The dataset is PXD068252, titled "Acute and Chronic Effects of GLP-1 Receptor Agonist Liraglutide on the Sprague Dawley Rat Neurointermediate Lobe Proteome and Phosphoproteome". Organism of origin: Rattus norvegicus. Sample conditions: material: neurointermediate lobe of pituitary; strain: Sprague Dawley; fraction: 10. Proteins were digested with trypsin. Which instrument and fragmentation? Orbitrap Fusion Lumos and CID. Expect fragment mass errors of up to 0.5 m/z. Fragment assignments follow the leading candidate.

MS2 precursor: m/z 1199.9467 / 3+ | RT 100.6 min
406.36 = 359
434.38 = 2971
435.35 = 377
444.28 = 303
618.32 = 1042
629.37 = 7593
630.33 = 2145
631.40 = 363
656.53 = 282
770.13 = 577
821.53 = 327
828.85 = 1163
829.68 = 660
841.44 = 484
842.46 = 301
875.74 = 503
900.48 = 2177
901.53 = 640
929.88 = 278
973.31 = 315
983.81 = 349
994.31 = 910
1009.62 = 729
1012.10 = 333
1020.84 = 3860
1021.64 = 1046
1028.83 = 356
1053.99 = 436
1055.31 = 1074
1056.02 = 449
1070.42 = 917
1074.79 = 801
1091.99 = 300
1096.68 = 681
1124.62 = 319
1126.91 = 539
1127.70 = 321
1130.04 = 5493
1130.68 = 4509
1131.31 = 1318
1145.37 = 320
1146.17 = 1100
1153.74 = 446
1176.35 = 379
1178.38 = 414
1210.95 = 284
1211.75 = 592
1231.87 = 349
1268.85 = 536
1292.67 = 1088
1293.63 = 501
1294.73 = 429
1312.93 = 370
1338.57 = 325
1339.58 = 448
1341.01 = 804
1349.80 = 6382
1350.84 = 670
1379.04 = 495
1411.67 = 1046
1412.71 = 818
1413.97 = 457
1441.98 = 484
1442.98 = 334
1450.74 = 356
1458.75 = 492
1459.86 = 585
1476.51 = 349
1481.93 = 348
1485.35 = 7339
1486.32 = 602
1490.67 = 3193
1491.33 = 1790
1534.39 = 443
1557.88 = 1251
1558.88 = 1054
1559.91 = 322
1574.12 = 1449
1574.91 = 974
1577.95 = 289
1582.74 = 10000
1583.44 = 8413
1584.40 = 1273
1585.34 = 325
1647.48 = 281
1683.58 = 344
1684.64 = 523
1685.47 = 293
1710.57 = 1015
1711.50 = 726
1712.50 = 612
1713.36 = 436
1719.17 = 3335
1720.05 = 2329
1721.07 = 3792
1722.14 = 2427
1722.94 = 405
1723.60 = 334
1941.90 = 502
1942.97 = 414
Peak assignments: 444.28 y4, 629.37 y6, 841.44 y8, 656.53 y11++, 770.13 y13++, 1020.84 y17++, 1070.42 y18++, 1349.80 y23++, 1413.97 y24++, 1490.67 y26++, 994.31 y26+++, 1534.39 y27++, 1582.74 y28++, 434.38 b1, 618.32 b3, 900.48 b6, 1458.75 b11, 1557.88 b12, 1485.35 b23++, 1577.95 b25++, 406.36 a1, 1341.01 y23-H2O++ or y23-NH3++, 1574.12 y28-H2O++ or y28-NH3++, 435.35 b1 iso1, 630.33 y6 iso1, 842.46 y8 iso1, 1558.88 b12 iso1
Matches:
1. (tmtpro)-EPSPGQPSNFIVPFQ(deam)EQVWQRPDGQPATR (35%)
2. (tmtpro)-EPSPGQPSNFIVPFQEQ(deam)VWQRPDGQPATR (30%)
3. (tmtpro)-EPSPGQPSNFIVPFQEQVWQ(deam)RPDGQPATR (15%)
4. (tmtpro)-EPSPGQPSN(deam)FIVPFQEQVWQRPDGQPATR (10%)
Species: Rattus norvegicus